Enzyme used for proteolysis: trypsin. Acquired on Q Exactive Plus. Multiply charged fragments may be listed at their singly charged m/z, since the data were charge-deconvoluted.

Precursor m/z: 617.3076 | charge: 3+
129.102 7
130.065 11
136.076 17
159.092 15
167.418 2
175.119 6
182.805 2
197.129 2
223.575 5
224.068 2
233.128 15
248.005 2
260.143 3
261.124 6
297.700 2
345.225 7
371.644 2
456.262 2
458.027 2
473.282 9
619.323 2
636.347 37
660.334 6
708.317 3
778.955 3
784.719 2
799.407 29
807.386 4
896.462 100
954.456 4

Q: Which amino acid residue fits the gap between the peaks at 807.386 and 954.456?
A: Observed difference: 147.070. Matching residue: phenylalanine (F). Residue mass: 147.068.

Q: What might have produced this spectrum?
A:
1. MKFVDWFPYYQGIR	high

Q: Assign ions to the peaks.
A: {"y7": 896.46, "y5": 636.35, "y6": 799.41, "imm(Y)": 136.08, "internal PY-CO": 233.13, "imm(W)": 159.09, "y4": 473.28, "y3": 345.23, "internal PY": 261.12, "y1": 175.12, "b7": 954.46, "b6": 807.39, "b2": 260.14, "y5-NH3": 619.32}